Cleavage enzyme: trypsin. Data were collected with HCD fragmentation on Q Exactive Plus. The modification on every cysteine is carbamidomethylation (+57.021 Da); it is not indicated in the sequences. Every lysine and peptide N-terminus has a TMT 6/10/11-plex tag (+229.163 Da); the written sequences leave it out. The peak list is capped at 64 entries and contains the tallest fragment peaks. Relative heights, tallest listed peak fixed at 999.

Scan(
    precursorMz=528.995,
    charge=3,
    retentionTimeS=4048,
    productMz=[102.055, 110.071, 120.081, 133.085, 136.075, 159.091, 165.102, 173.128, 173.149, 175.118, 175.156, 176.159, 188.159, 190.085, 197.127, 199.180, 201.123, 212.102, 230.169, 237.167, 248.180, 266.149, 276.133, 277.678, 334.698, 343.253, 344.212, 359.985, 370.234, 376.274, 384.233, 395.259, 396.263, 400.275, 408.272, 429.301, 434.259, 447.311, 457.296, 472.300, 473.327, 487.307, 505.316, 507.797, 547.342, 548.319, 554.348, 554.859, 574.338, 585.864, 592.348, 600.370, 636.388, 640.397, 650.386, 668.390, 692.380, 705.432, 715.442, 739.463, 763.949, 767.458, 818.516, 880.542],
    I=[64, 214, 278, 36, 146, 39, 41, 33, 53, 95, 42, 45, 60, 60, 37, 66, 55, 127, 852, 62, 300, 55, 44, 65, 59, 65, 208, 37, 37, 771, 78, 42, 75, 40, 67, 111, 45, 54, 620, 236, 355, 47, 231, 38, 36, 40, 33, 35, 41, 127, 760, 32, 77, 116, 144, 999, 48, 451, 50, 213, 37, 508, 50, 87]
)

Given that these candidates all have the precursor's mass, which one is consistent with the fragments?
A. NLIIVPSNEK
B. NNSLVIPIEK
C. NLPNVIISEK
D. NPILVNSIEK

C, that is, NLPNVIISEK.

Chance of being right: 0.99
Peaks accounted for: 376.274 (y1); 505.316 (y2); 592.348 (y3); 705.432 (y4); 818.516 (y5); 344.212 (b1); 457.296 (b2); 554.348 (b3); 668.390 (b4); 767.458 (b5); 880.542 (b6); 487.307 (y2-H2O); 574.338 (y3-H2O); 650.386 (b4-H2O); 429.301 (a2); 640.397 (a4); 739.463 (a5); 173.128 (int IS-CO); 201.123 (int IS); 212.102 (int PN); 102.055 (E immonium); 230.169 (whole tag)